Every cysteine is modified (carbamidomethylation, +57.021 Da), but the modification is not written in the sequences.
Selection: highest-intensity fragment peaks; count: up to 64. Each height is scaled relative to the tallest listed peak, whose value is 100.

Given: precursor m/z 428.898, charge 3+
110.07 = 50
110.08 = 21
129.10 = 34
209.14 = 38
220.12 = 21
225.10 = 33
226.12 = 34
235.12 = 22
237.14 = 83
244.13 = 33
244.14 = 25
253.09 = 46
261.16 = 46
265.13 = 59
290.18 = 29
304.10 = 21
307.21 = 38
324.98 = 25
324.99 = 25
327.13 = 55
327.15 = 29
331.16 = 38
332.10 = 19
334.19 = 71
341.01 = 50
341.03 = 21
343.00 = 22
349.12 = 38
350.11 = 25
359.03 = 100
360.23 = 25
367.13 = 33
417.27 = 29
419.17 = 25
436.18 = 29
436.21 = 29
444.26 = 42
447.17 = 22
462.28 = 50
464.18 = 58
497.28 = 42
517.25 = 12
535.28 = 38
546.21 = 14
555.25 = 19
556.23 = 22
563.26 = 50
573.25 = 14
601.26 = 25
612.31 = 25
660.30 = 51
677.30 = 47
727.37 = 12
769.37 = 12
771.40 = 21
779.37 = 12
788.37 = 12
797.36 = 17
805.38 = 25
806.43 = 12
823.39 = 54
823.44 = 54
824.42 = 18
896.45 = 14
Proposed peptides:
1. KPVHPNDHVNK, probability 99%
PTMs: none | Molecular formula: C56H89N19O16 | Calculated monoisotopic mass: 1283.6735 Da | Intensity explained: 21% | Cleavages seen: 5 of 10 | Source protein: Fumarate hydratase, mitochondrial (Fh, P97807) | Location: 170-180 | Species: Mus musculus | Observed mass: 1283.672 Da | Order not fixed by the main ion series: K1-H4, P5-N6, N10-K11
Marked peaks:
110.07 = 50 <imm H>
110.08 = 21 <?>
129.10 = 34 <y1-H2O>
209.14 = 38 <?>
220.12 = 21 <?>
225.10 = 33 <?>
226.12 = 34 <?>
235.12 = 22 <?>
237.14 = 83 <?>
244.13 = 33 <y2-NH3>
244.14 = 25 <?>
253.09 = 46 <?>
261.16 = 46 <y2>
265.13 = 59 <?>
290.18 = 29 <?>
304.10 = 21 <?>
307.21 = 38 <b3-H2O>
324.98 = 25 <?>
324.99 = 25 <?>
327.13 = 55 <?>
327.15 = 29 <?>
331.16 = 38 <?>
332.10 = 19 <?>
334.19 = 71 <?>
341.01 = 50 <?>
341.03 = 21 <?>
343.00 = 22 <?>
349.12 = 38 <?>
350.11 = 25 <?>
359.03 = 100 <?>
360.23 = 25 <y3>
367.13 = 33 <?>
417.27 = 29 <?>
419.17 = 25 <?>
436.18 = 29 <?>
436.21 = 29 <?>
444.26 = 42 <b4-H2O>
447.17 = 22 <?>
462.28 = 50 <b4>
464.18 = 58 <?>
497.28 = 42 <y4>
517.25 = 12 <?>
535.28 = 38 <?>
546.21 = 14 <?>
555.25 = 19 <?>
556.23 = 22 <?>
563.26 = 50 <?>
573.25 = 14 <?>
601.26 = 25 <?>
612.31 = 25 <y5>
660.30 = 51 <?>
677.30 = 47 <?>
727.37 = 12 <?>
769.37 = 12 <?>
771.40 = 21 <?>
779.37 = 12 <?>
788.37 = 12 <?>
797.36 = 17 <?>
805.38 = 25 <?>
806.43 = 12 <?>
823.39 = 54 <y7>
823.44 = 54 <?>
824.42 = 18 <?>
896.45 = 14 <?>

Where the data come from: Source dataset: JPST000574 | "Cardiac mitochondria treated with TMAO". Species: Mus musculus. The sample: run type: fraction series; material: cardiac mitochondria; extract: SDS-PAGE in-gel tryptic digest. Digest: trypsin. Recorded on TripleTOF 5600.